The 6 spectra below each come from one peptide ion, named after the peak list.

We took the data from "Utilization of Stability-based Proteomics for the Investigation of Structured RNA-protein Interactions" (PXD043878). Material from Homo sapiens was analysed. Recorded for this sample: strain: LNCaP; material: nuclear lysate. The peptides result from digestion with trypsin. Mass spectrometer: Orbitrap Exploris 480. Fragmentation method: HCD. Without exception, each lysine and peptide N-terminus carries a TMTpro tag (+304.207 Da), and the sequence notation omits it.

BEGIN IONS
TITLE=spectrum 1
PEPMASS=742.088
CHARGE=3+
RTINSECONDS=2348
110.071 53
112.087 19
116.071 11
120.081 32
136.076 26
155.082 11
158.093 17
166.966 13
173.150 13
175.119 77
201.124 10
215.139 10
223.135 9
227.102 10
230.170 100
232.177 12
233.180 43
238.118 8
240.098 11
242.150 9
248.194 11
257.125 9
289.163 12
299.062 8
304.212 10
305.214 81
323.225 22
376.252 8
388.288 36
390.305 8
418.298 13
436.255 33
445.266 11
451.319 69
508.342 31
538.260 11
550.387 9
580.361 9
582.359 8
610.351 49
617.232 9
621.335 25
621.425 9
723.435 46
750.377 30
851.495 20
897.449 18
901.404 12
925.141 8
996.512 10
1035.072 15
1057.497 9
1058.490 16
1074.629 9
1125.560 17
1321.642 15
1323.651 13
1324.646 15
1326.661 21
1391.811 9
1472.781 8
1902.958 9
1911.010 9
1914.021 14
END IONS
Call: MGQEFVESKEK
Confidence in the match: 0.99
PTMs: only the fixed ones
Explained peaks: 120.081 = imm F, 305.214 = tag ion, 436.255 = b1, 451.319 = y1, 580.361 = y2, 621.335 = b3, 750.377 = b4, 897.449 = b5, 996.512 = b6, 1125.560 = b7

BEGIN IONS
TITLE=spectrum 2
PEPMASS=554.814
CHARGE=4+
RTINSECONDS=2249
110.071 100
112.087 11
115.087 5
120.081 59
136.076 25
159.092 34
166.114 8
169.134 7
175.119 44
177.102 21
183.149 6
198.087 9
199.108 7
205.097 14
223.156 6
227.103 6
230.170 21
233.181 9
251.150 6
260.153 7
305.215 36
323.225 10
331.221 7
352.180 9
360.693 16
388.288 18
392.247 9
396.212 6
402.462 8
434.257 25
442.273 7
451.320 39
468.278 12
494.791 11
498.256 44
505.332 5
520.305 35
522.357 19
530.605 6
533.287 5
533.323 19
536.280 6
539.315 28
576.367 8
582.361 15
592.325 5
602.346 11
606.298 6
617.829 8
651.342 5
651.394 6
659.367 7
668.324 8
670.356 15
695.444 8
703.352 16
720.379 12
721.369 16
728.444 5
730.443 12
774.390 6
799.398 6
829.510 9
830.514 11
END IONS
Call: IGRIEDVTPIPSDSTRR
Confidence in the match: 0.90
PTMs: only the fixed ones
Explained peaks: 112.087 = imm R-NH3, 166.114 = y2++, 175.119 = y1, 251.150 = y4-H2O++, 260.153 = y4++, 305.215 = tag ion, 331.221 = y2, 352.180 = y6-H2O++, 494.791 = b6++, 703.352 = y6-H2O

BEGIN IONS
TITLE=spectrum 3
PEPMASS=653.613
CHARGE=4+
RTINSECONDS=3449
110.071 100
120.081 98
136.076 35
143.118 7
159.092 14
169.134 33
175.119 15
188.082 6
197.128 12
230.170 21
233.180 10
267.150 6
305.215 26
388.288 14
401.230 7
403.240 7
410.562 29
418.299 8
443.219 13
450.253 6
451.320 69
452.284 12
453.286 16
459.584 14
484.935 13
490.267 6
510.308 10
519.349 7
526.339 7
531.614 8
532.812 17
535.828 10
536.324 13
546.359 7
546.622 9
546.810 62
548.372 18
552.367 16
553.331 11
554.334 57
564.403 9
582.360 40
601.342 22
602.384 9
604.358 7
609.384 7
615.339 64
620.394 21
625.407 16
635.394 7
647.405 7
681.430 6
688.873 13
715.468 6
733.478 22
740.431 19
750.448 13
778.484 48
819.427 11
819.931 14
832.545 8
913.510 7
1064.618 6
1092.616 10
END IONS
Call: QDRFAGLHFFNPVPVMK
Confidence in the match: 0.99
PTMs: only the fixed ones
Explained peaks: 110.071 = imm H, 120.081 = imm F, 169.134 = int(PV-CO), 197.128 = int(PV), 305.215 = tag ion, 410.562 = b8+++, 451.320 = y1, 459.584 = b9+++, 490.267 = b6++, 546.622 = b11+++, 546.810 = b7++, 582.360 = y2, 615.339 = b8++, 681.430 = y3, 688.873 = b9++, 778.484 = y4, 819.427 = b11++, 819.931 = b11++ isotope, 1064.618 = a7, 1092.616 = b7

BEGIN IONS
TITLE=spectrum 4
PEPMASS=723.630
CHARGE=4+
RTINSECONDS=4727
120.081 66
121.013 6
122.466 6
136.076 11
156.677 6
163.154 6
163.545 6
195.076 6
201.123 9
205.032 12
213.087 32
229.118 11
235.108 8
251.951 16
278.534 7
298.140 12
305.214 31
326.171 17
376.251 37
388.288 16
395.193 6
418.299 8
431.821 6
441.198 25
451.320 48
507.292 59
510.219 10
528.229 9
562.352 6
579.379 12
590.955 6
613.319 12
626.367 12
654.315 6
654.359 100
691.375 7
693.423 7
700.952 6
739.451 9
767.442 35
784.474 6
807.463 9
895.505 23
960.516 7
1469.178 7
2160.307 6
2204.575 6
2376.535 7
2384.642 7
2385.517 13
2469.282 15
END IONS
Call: AMFLQPDLDSLVDFSTNNQK
Confidence in the match: 0.90
PTMs: only the fixed ones
Explained peaks: 120.081 = imm F, 201.123 = int(SL), 213.087 = int(PD), 229.118 = int(DL), 235.108 = int(FS), 305.214 = tag ion, 326.171 = int(PDL), 376.251 = b1, 441.198 = int(PDLD), 451.320 = y1, 507.292 = b2, 528.229 = int(PDLDS), 562.352 = y2-NH3, 579.379 = y2, 626.367 = a3, 654.359 = b3, 693.423 = y3, 739.451 = a4, 767.442 = b4, 807.463 = y4, 895.505 = b5

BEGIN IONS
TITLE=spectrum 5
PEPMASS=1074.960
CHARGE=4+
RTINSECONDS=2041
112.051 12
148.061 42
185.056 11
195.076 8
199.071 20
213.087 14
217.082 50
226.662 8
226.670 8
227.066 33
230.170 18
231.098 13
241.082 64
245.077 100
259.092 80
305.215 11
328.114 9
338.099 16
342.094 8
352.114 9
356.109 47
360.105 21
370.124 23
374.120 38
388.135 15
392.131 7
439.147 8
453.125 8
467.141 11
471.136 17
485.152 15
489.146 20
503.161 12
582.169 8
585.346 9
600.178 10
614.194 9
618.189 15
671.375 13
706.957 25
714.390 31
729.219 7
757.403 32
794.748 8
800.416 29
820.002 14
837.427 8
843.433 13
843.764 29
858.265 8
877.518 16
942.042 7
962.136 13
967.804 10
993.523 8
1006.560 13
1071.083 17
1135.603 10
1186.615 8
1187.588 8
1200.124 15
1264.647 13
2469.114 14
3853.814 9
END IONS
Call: KKNEPEDEEEEEEEEDEDEEEEDEDEE
Confidence in the match: 0.90
PTMs: only the fixed ones
Explained peaks: 148.061 = y1, 259.092 = y2-H2O, 305.215 = tag ion, 342.094 = int(DED-H2O), 360.105 = int(DED), 370.124 = int(EEE-H2O), 374.120 = y3-H2O, 388.135 = int(EEE), 392.131 = y3, 489.146 = int(EDED), 503.161 = y4-H2O, 585.346 = b7+++, 618.189 = y5-H2O, 671.375 = b9+++, 706.957 = b4++, 714.390 = b10+++, 757.403 = b11+++, 800.416 = b12+++, 820.002 = b6++, 843.433 = b13+++, 843.764 = b13+++ isotope, 877.518 = b7++, 942.042 = b8++, 967.804 = b16+++, 1006.560 = b9++, 1071.083 = b10++, 1135.603 = b11++, 1200.124 = b12++, 1264.647 = b13++

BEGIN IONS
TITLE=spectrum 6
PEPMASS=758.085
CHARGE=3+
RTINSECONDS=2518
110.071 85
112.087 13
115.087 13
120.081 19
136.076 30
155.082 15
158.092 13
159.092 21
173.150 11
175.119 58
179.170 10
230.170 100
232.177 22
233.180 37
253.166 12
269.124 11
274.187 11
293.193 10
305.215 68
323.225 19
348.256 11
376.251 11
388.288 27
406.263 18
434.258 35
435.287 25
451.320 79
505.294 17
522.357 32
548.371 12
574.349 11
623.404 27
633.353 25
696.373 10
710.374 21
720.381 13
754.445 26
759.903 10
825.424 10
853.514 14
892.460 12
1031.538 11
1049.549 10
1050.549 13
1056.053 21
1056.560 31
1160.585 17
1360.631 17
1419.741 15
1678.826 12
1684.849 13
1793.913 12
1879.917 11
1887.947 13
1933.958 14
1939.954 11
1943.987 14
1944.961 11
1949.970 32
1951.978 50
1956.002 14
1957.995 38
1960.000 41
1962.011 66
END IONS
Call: EAQSTARELEVMTAK
Confidence in the match: 0.99
PTMs: only the fixed ones
Explained peaks: 112.087 = imm R-NH3, 253.166 = y2-NH3++, 305.215 = tag ion, 406.263 = a1, 434.258 = b1, 451.320 = y1, 505.294 = b2, 522.357 = y2, 623.404 = y3, 633.353 = b3, 710.374 = b10++, 720.381 = b4, 754.445 = y4, 759.903 = b11++, 825.424 = b12++, 853.514 = y5, 1031.538 = b7-NH3, 1160.585 = b8-NH3, 1419.741 = b10